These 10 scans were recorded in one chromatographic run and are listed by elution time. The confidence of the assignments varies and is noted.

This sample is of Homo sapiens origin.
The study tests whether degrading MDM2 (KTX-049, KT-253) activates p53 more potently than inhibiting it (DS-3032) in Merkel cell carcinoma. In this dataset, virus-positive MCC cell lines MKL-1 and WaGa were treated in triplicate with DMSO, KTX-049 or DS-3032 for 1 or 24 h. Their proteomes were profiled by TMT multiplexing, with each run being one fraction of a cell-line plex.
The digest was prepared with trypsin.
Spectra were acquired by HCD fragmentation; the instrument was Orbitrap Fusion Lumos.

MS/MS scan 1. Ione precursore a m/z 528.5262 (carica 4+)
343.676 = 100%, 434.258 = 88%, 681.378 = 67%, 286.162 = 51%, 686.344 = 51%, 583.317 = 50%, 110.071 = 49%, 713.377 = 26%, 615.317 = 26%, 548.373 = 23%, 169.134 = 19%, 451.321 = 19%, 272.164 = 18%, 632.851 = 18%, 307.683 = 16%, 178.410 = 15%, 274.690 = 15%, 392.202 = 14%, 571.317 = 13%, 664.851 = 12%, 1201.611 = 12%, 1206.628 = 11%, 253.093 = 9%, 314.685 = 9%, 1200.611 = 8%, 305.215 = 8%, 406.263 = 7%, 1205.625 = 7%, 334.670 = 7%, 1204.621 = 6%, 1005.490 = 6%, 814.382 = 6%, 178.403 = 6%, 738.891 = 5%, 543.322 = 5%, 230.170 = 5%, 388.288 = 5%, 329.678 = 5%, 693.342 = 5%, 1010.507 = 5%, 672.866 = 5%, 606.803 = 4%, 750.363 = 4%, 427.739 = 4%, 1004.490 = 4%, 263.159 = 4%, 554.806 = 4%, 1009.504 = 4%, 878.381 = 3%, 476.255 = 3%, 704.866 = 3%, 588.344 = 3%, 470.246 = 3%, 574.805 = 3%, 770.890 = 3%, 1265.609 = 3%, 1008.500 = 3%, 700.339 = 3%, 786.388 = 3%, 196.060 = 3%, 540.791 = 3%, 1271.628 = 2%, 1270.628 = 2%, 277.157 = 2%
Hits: no reliable match
Observed mass: 2110.076 Da

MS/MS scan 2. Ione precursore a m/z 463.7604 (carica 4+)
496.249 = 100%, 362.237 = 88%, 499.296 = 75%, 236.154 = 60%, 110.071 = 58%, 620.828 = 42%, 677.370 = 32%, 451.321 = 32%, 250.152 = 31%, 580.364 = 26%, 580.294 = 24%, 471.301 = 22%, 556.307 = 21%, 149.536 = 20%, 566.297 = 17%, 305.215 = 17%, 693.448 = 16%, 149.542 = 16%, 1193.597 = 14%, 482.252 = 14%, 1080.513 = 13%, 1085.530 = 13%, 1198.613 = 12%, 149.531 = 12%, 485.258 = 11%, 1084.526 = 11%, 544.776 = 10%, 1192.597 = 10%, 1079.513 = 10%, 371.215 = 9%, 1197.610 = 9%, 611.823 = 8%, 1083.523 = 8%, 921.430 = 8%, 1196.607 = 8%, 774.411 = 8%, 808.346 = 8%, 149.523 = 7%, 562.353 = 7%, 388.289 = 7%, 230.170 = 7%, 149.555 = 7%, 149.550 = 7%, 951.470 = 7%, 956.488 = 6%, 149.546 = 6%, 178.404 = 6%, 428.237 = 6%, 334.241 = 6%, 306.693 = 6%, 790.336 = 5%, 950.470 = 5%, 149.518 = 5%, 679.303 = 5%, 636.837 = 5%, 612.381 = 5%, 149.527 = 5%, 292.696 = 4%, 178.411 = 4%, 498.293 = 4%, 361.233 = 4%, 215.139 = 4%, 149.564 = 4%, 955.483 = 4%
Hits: not identified
Observed mass: 1851.012 Da

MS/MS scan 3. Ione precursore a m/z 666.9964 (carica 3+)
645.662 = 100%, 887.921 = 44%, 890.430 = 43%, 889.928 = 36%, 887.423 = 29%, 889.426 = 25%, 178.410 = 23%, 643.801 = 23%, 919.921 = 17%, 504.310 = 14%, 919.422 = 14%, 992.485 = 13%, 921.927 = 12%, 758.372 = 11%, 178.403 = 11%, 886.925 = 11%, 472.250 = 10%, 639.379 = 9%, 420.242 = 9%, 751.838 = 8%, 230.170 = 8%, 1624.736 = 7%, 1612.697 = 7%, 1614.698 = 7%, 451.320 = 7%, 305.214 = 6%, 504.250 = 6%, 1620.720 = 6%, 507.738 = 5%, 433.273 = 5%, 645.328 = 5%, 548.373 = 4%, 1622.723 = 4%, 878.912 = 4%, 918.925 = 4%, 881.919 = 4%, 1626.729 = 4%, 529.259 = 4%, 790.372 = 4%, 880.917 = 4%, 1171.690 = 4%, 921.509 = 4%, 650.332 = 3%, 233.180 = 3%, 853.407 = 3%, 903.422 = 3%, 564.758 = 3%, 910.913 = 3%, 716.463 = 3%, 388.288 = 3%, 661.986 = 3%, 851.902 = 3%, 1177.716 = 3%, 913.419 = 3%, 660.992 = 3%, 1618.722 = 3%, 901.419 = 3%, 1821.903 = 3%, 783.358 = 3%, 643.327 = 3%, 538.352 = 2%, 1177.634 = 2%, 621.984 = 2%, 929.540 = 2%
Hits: no reliable match
Observed mass: 1997.967 Da

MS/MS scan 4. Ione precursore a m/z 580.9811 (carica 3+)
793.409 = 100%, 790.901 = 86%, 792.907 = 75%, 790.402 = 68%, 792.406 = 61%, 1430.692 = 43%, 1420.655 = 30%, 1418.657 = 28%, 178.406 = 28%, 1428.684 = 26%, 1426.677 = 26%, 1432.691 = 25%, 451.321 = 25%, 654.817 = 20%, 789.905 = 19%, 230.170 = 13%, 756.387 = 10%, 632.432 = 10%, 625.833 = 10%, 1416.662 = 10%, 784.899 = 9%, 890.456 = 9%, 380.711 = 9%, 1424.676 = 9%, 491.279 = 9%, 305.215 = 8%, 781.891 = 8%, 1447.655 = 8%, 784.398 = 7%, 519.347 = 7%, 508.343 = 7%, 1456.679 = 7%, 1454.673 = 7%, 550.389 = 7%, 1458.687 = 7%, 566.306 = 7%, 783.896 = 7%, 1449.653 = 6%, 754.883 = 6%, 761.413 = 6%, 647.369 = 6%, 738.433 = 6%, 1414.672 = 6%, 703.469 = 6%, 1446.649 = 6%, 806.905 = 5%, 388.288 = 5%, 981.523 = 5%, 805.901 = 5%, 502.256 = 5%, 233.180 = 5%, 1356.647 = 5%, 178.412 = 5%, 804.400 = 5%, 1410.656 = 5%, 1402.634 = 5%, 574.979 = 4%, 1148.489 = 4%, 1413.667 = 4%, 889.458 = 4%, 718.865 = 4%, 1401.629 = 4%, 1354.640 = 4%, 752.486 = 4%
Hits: unknown
Observed mass: 1739.921 Da

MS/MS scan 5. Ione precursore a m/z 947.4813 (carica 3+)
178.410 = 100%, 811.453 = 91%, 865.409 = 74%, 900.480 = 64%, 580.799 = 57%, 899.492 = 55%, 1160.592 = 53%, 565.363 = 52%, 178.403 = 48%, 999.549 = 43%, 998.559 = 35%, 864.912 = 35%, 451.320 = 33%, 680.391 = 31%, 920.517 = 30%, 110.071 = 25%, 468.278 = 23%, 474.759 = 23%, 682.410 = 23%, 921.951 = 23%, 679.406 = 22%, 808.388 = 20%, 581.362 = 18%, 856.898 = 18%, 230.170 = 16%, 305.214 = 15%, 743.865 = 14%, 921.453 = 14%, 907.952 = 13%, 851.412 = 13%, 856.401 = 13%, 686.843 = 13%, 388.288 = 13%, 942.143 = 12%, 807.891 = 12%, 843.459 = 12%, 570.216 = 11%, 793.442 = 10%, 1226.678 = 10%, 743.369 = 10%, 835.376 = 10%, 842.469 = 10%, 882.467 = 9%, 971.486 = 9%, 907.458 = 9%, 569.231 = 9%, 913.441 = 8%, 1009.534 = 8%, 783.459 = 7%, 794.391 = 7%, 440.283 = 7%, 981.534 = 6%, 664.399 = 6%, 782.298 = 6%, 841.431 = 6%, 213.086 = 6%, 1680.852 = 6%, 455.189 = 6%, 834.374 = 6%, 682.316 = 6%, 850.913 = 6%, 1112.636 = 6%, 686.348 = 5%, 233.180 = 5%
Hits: {"[+304.2071]-YLTEHPDPNNENIVGYN[+0.9840]NK[+304.2071]": 0.70, "[+304.2071]-YLTEHPDPNNEN[+0.9840]IVGYNNK[+304.2071]": 0.20}
Protein's organism: Homo sapiens | Observed mass: 2839.422 Da
Explained peaks for the first candidate:
  110.071 H immonium
  213.086 int(PD)
  305.214 intact tag
  440.283 a1
  451.320 y1
  455.189 int(PNNE)
  468.278 b1
  474.759 b5²⁺
  565.363 y2
  569.231 int(PNNEN)
  580.799 b7²⁺
  581.362 b2
  664.399 b3-H2O
  680.391 y3
  682.316 int(PNNENI)
  682.410 b3
  686.348 b9²⁺
  743.369 b10²⁺
  743.865 b10²⁺ isotope
  783.459 a4
  793.442 b4-H2O
  807.891 b11²⁺
  808.388 b11²⁺ isotope
  811.453 b4
  843.459 y4
  856.401 b12-NH3²⁺
  856.898 b12-NH3²⁺ isotope
  864.912 b12²⁺
  900.480 y5
  921.453 b13²⁺
  921.951 b13²⁺ isotope
  999.549 y6
  1112.636 y7
  1160.592 b7
  1226.678 y8
  1680.852 y12

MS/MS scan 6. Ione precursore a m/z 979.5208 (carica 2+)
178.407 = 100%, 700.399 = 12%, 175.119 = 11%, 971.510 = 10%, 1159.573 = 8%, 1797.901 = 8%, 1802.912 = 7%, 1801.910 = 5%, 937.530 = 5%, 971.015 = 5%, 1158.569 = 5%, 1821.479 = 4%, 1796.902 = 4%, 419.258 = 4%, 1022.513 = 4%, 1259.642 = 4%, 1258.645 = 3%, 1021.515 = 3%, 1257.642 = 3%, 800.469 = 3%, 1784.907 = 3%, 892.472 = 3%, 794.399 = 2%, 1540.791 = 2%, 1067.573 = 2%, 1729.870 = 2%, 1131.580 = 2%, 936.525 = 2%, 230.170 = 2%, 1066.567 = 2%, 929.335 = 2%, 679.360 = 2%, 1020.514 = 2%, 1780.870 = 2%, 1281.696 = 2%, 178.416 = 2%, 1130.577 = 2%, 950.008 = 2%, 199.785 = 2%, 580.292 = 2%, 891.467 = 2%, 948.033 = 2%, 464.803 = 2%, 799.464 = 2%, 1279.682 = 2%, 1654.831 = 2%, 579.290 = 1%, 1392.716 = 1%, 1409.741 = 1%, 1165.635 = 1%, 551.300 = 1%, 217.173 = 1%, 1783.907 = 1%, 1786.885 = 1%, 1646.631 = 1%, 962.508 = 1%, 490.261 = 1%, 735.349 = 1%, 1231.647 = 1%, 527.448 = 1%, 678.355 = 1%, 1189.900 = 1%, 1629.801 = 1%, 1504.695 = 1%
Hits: {"[+304.2071]-NMQNVEHVPLSLDR isolated at M+2": 0.90}
Elemental formula: C77[13C]7H139N23[15N]2O26S | Cleavages seen: 8 of 13 | Protein's organism: Homo sapiens | Observed mass: 1957.027 Da (M+2 peak)
Explained peaks:
  175.119 y1
  419.258 b1
  490.261 y4
  579.290 b7²⁺
  678.355 b3
  679.360 b3 isotope
  700.399 y6
  799.464 y7
  800.469 y7 isotope
  891.467 b5
  892.472 b5 isotope
  936.525 y8
  937.530 y8 isotope
  1020.514 b6
  1021.515 b6 isotope
  1022.513 b6 2nd isotope

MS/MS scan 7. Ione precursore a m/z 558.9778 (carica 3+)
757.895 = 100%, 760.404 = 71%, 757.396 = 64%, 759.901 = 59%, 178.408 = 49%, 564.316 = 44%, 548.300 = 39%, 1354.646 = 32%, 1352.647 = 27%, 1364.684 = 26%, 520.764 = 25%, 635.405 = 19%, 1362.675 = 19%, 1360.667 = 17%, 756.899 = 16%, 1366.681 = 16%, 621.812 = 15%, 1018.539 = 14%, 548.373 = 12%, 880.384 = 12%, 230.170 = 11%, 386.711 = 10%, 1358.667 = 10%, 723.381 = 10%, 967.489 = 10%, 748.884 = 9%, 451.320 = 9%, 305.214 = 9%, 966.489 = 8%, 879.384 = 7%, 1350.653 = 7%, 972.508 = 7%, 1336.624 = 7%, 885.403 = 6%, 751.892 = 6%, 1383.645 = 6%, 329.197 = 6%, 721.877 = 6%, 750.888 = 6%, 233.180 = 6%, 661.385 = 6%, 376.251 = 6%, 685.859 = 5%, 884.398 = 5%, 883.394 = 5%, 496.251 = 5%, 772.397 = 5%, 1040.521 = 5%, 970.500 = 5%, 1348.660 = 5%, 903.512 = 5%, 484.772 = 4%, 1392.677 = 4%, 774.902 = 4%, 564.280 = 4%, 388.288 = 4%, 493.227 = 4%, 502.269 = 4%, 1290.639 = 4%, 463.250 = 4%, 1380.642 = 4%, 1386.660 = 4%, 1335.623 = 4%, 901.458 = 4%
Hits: {"[+304.2071]-AGDLLEDSPK[+304.2071] with a sodium ion in place of a proton (+21.982 Da) (unlocalised)": 0.90}
Protein's organism: Homo sapiens | Observed mass: 1673.912 Da
Explained peaks:
  305.214 intact tag
  376.251 b1
  386.711 y4²⁺
  451.320 y1
  548.300 b3
  548.373 y2
  564.316 y7²⁺
  635.405 y3
  661.385 b4
  901.458 y5
  903.512 b6
  1040.521 b7

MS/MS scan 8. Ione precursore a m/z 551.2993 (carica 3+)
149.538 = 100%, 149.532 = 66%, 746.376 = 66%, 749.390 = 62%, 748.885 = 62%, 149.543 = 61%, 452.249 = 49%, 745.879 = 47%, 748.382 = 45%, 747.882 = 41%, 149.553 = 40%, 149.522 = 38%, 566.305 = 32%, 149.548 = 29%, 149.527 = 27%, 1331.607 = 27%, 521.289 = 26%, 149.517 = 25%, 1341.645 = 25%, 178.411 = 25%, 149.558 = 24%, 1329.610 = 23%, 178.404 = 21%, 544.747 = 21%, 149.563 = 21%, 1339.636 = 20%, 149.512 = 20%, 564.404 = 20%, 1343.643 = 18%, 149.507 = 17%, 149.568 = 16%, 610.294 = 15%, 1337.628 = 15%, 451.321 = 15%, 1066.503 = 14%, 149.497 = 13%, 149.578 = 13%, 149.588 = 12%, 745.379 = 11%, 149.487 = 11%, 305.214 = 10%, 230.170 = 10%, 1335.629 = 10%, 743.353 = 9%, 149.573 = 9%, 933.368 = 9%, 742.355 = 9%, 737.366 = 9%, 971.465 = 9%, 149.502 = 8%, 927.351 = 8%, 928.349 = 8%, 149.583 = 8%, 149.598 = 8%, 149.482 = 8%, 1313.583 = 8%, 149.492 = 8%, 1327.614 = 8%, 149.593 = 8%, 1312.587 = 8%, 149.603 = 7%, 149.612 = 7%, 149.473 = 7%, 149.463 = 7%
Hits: {"[+304.2071]-TDLDAMDIK[+304.2071] + a sodium ion in place of a proton (+21.982 Da) (site open)": 0.30, "another sequence or form": 0.70}
Observed mass: 1650.876 Da
Explained peaks:
  305.214 intact tag
  451.321 y1
  452.249 y5²⁺
  521.289 b2
  564.404 y2
  566.305 y7²⁺

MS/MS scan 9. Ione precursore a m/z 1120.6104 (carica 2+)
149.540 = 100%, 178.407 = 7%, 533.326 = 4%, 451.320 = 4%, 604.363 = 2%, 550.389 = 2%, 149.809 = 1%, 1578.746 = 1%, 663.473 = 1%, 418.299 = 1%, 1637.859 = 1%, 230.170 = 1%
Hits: {"[+304.2071]-LDAPSEAEASC[+57.0215]AALVK[+304.2071]": 0.90}
Elemental formula: C84[13C]14H164N20[15N]4O32S | Cleavages seen: 6 of 15 | Protein's organism: Homo sapiens | Observed mass: 2239.206 Da
Explained peaks:
  418.299 b1
  451.320 y1
  533.326 b2
  550.389 y2
  604.363 b3
  663.473 y3

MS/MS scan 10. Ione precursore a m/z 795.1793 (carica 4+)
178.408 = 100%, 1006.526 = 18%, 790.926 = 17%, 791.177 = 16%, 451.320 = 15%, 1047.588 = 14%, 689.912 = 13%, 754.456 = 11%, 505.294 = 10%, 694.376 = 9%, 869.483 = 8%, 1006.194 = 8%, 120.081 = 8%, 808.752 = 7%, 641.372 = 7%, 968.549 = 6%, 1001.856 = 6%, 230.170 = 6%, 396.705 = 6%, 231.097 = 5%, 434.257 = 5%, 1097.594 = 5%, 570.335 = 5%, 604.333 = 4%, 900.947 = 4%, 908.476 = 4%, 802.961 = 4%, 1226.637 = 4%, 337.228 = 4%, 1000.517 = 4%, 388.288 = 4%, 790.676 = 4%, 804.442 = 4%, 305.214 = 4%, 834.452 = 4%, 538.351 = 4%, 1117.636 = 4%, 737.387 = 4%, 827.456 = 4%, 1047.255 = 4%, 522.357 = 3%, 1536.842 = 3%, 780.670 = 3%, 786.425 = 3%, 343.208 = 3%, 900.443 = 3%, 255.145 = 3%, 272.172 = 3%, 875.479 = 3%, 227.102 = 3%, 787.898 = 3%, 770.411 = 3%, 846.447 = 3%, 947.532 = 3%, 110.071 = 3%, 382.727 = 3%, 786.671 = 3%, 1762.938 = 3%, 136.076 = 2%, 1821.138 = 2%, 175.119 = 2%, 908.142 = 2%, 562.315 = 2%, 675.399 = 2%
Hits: {"[+304.2071]-EQLEAAK[+304.2071]PEPVIEEVDLANLAPR with a calcium ion in place of two protons (+37.947 Da) (unlocalised)": 0.90}
Protein's organism: Homo sapiens | Observed mass: 3176.688 Da
Explained peaks:
  175.119 y1
  255.145 y2-NH3
  272.172 y2
  305.214 intact tag
  343.208 y3
  434.257 b1
  562.315 b2
  570.335 y5
  641.372 y6
  675.399 b3
  689.912 b7²⁺
  754.456 y7
  786.425 b4-H2O
  790.676 precursor-H2O⁴⁺
  790.926 precursor-NH3⁴⁺
  791.177 precursor-NH3⁴⁺ isotope
  804.442 b4
  869.483 y8
  875.479 b5
  900.443 y16²⁺
  900.947 y16²⁺ isotope
  968.549 y9
  1097.594 y10
  1226.637 y11